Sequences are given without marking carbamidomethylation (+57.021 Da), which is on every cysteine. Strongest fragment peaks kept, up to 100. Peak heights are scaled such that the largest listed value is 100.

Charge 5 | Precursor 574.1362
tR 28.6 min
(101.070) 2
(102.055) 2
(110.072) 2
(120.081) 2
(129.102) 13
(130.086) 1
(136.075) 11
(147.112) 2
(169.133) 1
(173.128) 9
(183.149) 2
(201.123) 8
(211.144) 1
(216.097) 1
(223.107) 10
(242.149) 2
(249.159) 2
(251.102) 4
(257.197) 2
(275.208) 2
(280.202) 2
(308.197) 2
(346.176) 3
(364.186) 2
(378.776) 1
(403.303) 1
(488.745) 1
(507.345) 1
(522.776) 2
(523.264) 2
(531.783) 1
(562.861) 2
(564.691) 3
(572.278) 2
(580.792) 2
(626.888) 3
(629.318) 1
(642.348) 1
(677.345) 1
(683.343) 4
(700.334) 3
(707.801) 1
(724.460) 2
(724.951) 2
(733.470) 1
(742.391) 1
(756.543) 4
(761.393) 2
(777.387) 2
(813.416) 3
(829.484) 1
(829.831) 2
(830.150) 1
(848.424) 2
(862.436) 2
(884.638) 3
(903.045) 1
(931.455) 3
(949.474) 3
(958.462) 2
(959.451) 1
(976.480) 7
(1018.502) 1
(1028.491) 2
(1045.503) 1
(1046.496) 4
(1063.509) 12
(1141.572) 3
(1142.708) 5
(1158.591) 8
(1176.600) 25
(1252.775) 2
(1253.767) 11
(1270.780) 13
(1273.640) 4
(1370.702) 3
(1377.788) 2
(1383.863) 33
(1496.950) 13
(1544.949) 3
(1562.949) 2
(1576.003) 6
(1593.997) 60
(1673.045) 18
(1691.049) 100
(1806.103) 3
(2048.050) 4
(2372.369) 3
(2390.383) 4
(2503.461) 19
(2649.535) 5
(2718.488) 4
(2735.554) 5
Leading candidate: ISYLQREATNPPIIQEEKPKKKKK
ID confidence: 99%
PTMs: none
Mass error: +0.2 ppm
Matched intensity: 79%
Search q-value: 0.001
Organism: Mus musculus
Annotated peaks: 1691.049 = y14, 1593.997 = y13, 1383.863 = y11, 1176.600 = b10, 2503.461 = y21, 1673.045 = y14-H2O, 1496.950 = y12, 129.102 = y1-H2O, 1270.780 = y10, 136.075 = imm. Y, 1253.767 = y10-NH3, 223.107 = int(SY-CO), 173.128 = a2, 1158.591 = b10-H2O, 201.123 = b2, 1576.003 = y13-H2O, 2735.554 = y23-H2O, 251.102 = int(SY), 1273.640 = b11, 2390.383 = y20, 756.543 = y6, 2372.369 = y20-H2O, 626.888 = y10-H2O++, 884.638 = y7, 1370.702 = b12, 346.176 = b3-H2O, 275.208 = y2, 147.112 = y1, 523.264 = b9-NH3++, 308.197 = int(PPI), 101.070 = imm. Q, 364.186 = b3, 562.861 = y9-H2O++, 257.197 = y2-H2O, 522.776 = b9-H2O++, 183.149 = int(PI-CO), 102.055 = imm. E, 242.149 = int(LQ), 1252.775 = y10-H2O, 507.345 = y8++, 211.144 = int(PI), 677.345 = b12-NH3++, 742.391 = b13++, 531.783 = b9++, 403.303 = y3, 130.086 = y1-NH3, 903.045 = y15++, 378.776 = y6++, 216.097 = int(TN)

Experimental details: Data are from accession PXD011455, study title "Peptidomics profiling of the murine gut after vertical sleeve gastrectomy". Derived from Mus musculus. Sample conditions: extract: 80% acetonitrile supernatant, HLB solid phase extraction, reduced and alkylated peptides. The experiment did not involve protease digestion of the sample. Mass spectrometer used: Q Exactive.